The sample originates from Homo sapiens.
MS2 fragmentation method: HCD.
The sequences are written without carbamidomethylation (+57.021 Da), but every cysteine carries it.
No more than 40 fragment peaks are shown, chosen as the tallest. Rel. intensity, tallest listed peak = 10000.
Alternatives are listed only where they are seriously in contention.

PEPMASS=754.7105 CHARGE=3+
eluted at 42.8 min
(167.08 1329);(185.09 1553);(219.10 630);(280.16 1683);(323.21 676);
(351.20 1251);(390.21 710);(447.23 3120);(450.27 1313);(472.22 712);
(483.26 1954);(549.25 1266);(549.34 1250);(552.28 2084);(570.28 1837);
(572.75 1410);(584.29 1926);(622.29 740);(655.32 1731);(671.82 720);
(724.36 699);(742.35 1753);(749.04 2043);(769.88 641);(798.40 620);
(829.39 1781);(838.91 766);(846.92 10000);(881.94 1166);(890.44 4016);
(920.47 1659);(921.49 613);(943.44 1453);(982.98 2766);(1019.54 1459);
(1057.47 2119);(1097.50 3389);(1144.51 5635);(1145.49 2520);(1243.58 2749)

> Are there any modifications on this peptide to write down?
None to report.

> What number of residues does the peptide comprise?
It has 23 residues.

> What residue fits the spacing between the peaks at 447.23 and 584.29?
Taking the difference yields 137.06, in agreement with histidine (H), residue mass 137.06.

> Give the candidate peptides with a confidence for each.
- PSLGQSPGPVVVSNNSSAHGSQR, 99%

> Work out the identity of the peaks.
mz,ion
390.21,y3
447.23,y4
584.29,y5
655.32,y6
742.35,y7
829.39,y8
943.44,y9
472.22,y9(2+)
1057.47,y10
1144.51,y11
572.75,y11(2+)
1243.58,y12
622.29,y12(2+)
671.82,y13(2+)
769.88,y15(2+)
798.40,y16(2+)
846.92,y17(2+)
890.44,y18(2+)
982.98,y20(2+)
185.09,b2
483.26,b5
570.28,b6
724.36,b8
920.47,b10
1019.54,b11
881.94,y18-NH3(2+)
167.08,b2-H2O
280.16,b3-H2O
552.28,b6-H2O
749.04,parent-NH3(3+)
351.20,int(PGPV)
450.27,int(PGPVV)
549.34,int(PGPVVV)

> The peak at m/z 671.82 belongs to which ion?
Assignment for m/z 671.82: y13(2+), i.e. the last 13 residues (VVSNNSSAHGSQR), charge 2+.

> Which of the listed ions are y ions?
y3, y4, y5, y6, y7, y8, y9, y10, y11, y12, y13, y15, y16, y17, y18 and y20.